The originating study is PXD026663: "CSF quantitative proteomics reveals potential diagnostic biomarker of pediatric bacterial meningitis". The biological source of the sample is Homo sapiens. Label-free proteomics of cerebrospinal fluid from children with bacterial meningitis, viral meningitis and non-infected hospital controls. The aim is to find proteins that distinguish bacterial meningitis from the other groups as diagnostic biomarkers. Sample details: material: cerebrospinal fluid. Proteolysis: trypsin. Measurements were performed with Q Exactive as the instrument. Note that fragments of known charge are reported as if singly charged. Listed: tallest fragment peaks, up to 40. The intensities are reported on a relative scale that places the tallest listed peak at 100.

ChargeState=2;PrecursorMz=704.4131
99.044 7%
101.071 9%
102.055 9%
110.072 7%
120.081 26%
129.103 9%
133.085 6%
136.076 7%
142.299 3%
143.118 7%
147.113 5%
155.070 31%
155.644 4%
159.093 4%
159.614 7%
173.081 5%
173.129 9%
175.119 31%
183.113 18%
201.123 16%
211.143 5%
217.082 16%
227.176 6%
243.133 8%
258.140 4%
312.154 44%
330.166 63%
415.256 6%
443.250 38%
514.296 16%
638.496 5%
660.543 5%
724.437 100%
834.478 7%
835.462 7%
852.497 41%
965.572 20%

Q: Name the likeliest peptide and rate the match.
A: LSELIQPLPLER
Est. probability: 99%
Competing matches: -

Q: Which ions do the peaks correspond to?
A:
175.119	y1
514.296	y4
724.437	y6
852.497	y7
965.572	y8
201.123	b2
330.166	b3
443.250	b4
834.478	y7-H2O
835.462	y7-NH3
183.113	b2-H2O
312.154	b3-H2O
173.129	a2
415.256	a4
211.143	int(PL)
217.082	int(SE)
227.176	int(LI)
243.133	int(EL)
101.071	imm. Q
102.055	imm. E